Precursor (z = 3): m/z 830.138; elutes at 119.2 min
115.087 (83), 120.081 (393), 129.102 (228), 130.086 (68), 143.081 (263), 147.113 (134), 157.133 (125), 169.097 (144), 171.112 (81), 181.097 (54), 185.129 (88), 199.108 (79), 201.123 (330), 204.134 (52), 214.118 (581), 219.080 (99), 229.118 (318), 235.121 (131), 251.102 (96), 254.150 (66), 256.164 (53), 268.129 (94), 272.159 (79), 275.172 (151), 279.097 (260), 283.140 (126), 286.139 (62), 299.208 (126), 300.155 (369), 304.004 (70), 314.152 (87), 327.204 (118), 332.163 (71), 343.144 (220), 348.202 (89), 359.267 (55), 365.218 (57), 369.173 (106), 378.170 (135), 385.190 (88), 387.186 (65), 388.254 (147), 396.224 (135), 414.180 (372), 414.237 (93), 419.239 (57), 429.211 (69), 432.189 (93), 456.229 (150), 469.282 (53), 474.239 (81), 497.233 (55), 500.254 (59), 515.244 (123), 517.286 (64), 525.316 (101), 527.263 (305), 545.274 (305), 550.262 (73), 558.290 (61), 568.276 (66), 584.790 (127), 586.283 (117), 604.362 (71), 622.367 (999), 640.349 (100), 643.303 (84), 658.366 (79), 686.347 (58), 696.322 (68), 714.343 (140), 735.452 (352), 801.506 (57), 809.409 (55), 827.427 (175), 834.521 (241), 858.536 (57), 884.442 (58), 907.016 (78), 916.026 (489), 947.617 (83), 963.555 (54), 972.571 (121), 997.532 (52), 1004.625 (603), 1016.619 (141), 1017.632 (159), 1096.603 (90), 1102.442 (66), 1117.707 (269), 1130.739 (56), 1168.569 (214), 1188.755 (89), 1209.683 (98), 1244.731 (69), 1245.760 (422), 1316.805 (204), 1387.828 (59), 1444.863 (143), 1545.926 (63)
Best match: AAALSMIPTSTGAAGAIGLVLPHLAGK
ID confidence: 0.99
Not ruled out: nothing close
Modifications: none
Molecular formula: C111H190N30O32S
Calculated monoisotopic mass: 2487.3883 Da
Matched intensity: 62%
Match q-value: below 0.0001
Source protein: Glyceraldehyde-3-phosphate dehydrogenase (gap, A0AAI8MQ04)
Protein positions: 195-221
Observed mass: 2487.392 Da
What each peak is:
y1	147.113
y2	204.134
y3	275.172
y4	388.254
y5	525.316
y6	622.367
y7	735.452
y8	834.521
y9	947.617
y10	1004.625
y11	1117.707
y12	1188.755
y13	1245.760
y14	1316.805
y15	1387.828
y16	1444.863
y17	1545.926
y20²⁺	916.026
y21²⁺	972.571
b2	143.081
b3	214.118
b4	327.204
b5	414.237
b6	545.274
b7	658.366
y1-H2O	129.102
y1-NH3	130.086
y20-H2O²⁺	907.016
y21-H2O²⁺	963.555
b5-H2O	396.224
b6-H2O	527.263
b7-H2O	640.349
a2	115.087
a4	299.208
internal-AL-CO	157.133
internal-IG	171.112
internal-PT-H2O	181.097
internal-AL	185.129
internal-PT	199.108
internal-LS	201.123
internal-SM	219.080
internal-PH	235.121
internal-ALS-H2O	254.150
internal-AAL	256.164
internal-PTS-H2O	268.129
internal-ALS	272.159
internal-PTS	286.139
internal-LSM-H2O	314.152
internal-LSM	332.163
internal-LPH	348.202
internal-PTST	387.186
internal-PHLA	419.239
internal-PTSTGA	515.244

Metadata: Source species: Helicobacter cinaedi CCUG 18818 = ATCC BAA-847. Protein digestion was performed with trypsin. Instrument: Q Exactive HF.